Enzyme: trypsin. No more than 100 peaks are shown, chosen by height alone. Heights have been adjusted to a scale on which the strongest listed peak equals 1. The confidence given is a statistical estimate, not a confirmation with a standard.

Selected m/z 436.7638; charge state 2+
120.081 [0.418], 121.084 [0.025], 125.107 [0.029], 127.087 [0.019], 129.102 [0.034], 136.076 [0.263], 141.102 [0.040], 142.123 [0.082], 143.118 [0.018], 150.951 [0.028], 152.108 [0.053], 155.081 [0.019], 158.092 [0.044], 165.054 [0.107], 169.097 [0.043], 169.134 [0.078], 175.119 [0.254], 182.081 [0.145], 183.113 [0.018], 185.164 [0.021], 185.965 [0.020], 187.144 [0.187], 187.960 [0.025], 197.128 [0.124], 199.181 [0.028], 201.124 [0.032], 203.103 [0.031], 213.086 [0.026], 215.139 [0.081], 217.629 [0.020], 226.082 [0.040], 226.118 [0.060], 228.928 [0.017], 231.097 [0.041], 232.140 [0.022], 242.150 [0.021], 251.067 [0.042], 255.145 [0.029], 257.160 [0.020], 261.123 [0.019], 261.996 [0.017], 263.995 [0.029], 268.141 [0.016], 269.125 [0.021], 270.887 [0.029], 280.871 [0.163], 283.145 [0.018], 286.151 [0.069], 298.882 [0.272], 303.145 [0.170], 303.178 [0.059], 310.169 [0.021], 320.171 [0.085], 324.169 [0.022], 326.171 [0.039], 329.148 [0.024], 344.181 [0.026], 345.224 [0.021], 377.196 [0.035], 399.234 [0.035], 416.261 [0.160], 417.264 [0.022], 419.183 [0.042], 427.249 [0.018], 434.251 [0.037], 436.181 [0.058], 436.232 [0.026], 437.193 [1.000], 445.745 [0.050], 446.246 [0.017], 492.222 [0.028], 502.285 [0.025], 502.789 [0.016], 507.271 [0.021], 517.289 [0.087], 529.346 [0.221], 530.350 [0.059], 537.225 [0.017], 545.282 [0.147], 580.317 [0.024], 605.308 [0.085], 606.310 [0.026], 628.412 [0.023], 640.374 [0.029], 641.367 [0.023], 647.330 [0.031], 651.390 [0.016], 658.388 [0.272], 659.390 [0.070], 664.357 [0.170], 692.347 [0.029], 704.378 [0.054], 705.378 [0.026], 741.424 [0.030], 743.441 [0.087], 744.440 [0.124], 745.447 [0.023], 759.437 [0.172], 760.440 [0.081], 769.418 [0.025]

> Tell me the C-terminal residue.
The residue is arginine (R).

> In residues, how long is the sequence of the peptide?
7 residues.

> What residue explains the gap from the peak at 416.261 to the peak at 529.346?
The spacing of 113.085 matches leucine or isoleucine (L/I), whose residue mass is 113.084.

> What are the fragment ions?
y1+ +R = 175.119, y2+ +Q = 303.178, y3+ +L = 416.261, y4+ +L = 529.346, y5+ +E = 658.388, y6+ +T = 759.437, b2+ +LT = 215.139, b3+ +E = 344.181, y1-NH3+ = 158.092, y2-NH3+ = 286.151, y3-NH3+ = 399.234, y5-H2O+ = 640.374, y5-NH3+ = 641.367, y6-H2O+ = 741.424, b2-H2O+ = 197.128, b3-H2O+ = 326.171, a2+ = 187.144, y3+ 13C = 417.264, y4+ 13C = 530.350, y5+ 13C = 659.390, y6+ 13C = 760.440

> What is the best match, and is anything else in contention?
1. LTELLQR (prob. 99%)

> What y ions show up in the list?
y1, y2, y3, y4, y5 and y6.

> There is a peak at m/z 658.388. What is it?
That peak, m/z 658.388, is y5+: the last 5 residues (ELLQR), charge 1+.

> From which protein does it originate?
Transcription activator (PTSG_00442, F2TWH7, Salpingoeca rosetta), residues 838 to 844.